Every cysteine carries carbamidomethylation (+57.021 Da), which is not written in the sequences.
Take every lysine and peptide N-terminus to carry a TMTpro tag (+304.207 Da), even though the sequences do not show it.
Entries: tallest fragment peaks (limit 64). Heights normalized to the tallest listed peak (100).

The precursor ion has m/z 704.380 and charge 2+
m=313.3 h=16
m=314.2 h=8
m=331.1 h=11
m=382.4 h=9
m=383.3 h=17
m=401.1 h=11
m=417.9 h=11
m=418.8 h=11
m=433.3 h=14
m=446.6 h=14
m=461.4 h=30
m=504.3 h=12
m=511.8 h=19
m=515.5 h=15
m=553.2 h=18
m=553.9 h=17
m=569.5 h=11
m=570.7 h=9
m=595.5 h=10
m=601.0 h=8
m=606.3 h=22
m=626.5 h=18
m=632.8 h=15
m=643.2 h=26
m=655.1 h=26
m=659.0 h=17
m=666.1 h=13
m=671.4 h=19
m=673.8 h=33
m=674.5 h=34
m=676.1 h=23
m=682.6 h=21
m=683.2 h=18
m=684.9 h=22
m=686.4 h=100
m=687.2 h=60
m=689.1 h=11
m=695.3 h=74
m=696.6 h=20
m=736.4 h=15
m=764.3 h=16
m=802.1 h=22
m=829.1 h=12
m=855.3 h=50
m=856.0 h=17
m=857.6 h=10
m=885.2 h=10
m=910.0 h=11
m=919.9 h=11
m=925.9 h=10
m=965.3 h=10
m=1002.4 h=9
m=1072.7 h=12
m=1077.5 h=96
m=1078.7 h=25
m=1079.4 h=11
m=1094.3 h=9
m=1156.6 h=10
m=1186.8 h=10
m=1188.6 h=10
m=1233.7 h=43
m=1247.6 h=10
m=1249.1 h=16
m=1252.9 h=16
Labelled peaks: 331.1 (y2 +RR), 1002.4 (y8), 606.3 (b3 +TAE), 1077.5 (b7), 1233.7 (b8 +R), 313.3 (y2-H2O), 695.3 (prec-H2O 2+), 1078.7 (b7 M+1)
Leading candidate: TAEENLDRR (fairly confident, 95%)
Modifications: only the fixed ones | Molecular formula: C51[13C]7H99N17[15N]2O21 | Monoisotopic mass: 1406.7438 Da | Share of listed intensity explained: 23% | Bond coverage: 4 of 8 | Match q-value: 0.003 | Protein: Glycerol-3-phosphate dehydrogenase, mitochondrial (Gpd2, Q64521) | Organism: Mus musculus | Order taken from the database: A2-E3, E4-D7

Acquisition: Organism: Mus musculus. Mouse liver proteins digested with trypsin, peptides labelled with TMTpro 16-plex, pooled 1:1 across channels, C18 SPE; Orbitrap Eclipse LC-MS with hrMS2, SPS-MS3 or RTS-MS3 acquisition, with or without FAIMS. Sample conditions: material: liver; mixed channels: liver from 8 mouse strains (129S1/SvImJ, A/J, C57BL/6J, CAST/EiJ, NOD/ShiLtJ, NZO/HlLtJ, PWK/PhJ, WSB/EiJ). Digestion was done with trypsin. Instrument used: Orbitrap Eclipse. Fragmentation used: CID. The fragment scans are low resolution (about ±0.5 m/z).